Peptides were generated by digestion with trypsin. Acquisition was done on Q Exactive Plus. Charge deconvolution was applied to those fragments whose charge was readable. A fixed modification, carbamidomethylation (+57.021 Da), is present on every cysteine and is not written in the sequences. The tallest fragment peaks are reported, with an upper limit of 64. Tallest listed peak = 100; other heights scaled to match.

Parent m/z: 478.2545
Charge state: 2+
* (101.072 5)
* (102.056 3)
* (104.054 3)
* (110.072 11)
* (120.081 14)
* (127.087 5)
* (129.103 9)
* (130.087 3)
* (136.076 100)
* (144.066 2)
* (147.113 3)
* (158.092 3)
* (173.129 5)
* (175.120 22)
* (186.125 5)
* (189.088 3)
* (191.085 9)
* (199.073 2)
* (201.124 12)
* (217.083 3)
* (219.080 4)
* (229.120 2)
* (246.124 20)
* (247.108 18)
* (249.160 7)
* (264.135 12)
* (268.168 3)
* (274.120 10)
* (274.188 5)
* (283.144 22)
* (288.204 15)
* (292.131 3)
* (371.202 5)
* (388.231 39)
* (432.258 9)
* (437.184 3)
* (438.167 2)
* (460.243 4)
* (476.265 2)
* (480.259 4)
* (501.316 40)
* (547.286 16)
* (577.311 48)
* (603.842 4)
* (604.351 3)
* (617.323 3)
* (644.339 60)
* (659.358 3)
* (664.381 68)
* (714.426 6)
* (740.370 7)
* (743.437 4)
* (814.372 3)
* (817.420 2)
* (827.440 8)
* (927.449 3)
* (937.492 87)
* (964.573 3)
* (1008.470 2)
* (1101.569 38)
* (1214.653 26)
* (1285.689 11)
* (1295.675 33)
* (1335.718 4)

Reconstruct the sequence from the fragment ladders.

With a charge of 2+, the precursor at m/z 478.2545 amounts to 954.494 Da as a neutral molecule.

The y ladder begins at 19.018 (water plus a proton) and is read from the C-terminus:
y1 175.120: +156.102 = R
y2 274.188: +99.068 = V
y3 388.231: +114.043 = N
y4 501.316: +113.085 = L/I
y5 664.381: +163.065 = Y
y6 827.440: +163.059 = Y
MH+ minus the last y ion: 128.06 = Q

The match is the peptide QYYINVR. Its calculated mass is 954.492 Da. The steps do not tell L from I, so the letters chosen there are not shown by the ladders.

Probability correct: 99%
Interpreted peaks: y1 = 175.120; y2 = 274.188; y3 = 388.231; y4 = 501.316; y5 = 664.381; y6 = 827.440; b2 = 292.131; y1-NH3 = 158.092; y3-NH3 = 371.202; b2-H2O = 274.120; b3-H2O = 437.184; b3-NH3 = 438.167; a1 = 101.072; a2 = 264.135; Y immonium = 136.076